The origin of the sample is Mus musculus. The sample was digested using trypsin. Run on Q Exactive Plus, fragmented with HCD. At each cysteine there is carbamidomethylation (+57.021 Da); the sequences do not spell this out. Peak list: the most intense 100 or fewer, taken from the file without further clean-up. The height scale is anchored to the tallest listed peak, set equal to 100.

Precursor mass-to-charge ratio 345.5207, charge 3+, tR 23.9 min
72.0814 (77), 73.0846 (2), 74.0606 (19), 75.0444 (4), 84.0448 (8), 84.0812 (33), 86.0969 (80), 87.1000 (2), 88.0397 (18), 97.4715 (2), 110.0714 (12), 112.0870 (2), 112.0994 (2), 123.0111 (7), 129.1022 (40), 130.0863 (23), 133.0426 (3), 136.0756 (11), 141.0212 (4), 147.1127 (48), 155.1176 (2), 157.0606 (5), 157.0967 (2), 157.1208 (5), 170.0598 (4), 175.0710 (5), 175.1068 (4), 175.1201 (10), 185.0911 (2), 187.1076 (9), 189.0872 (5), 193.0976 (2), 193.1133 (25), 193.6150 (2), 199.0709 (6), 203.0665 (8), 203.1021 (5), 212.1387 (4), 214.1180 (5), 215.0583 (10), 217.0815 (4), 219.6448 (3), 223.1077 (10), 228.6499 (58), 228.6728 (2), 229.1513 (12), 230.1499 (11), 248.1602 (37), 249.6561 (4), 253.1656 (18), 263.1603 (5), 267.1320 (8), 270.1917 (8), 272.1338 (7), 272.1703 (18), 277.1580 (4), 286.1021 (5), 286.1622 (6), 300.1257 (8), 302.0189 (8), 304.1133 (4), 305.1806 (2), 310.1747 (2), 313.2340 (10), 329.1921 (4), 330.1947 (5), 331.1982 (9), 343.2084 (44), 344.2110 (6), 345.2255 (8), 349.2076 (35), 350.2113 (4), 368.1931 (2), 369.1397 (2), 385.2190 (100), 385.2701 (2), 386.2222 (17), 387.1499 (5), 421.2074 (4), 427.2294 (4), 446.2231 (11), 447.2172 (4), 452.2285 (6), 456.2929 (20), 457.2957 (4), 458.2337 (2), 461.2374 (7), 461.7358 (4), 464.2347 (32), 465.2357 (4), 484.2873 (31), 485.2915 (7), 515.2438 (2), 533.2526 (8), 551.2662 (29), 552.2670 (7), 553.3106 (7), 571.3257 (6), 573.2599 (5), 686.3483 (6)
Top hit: IRN[+0.9840]VSDTTK (99%)
Precursor error: -0.1 ppm | Share of listed intensity explained: 71% | Protein: Tyrosine-protein phosphatase non-receptor type substrate 1 (Sirpa, P97797) | Residues whose order the peaks leave open: none
Fragment matches:
72.0814 → imm. V
73.0846 → imm. V isotope
74.0606 → y1++
84.0812 → imm. K-NH3
86.0969 → imm. L/I
87.1000 → imm. L/I isotope
88.0397 → imm. D
112.0870 → imm. R-NH3
129.1022 → y1-H2O
130.0863 → y1-NH3
147.1127 → y1
175.0710 → internal SD-CO
175.1068 → y3++
185.0911 → internal TT-H2O
187.1076 → internal VS
189.0872 → internal DT-CO
193.1133 → b3++
193.6150 → b3++ isotope
199.0709 → internal DT-H2O
203.0665 → internal SD
203.1021 → internal TT
217.0815 → internal DT
230.1499 → y2-H2O
248.1602 → y2
253.1656 → b2-NH3
267.1320 → y5-H2O++
270.1917 → b2
272.1338 → internal RN[+0.9840]
277.1580 → b5-H2O++
286.1021 → internal SDT-H2O
286.1622 → b5++
304.1133 → internal SDT
331.1982 → y3-H2O
349.2076 → y3
350.2113 → y3 isotope
368.1931 → b3-NH3
385.2190 → b3
386.2222 → b3 isotope
446.2231 → y4-H2O
452.2285 → y8-H2O++
456.2929 → a4
457.2957 → a4 isotope
458.2337 → internal RN[+0.9840]VS
461.2374 → y8++
461.7358 → y8++ isotope
464.2347 → y4
465.2357 → y4 isotope
484.2873 → b4
485.2915 → b4 isotope
533.2526 → y5-H2O
551.2662 → y5
552.2670 → y5 isotope
553.3106 → b5-H2O
686.3483 → b6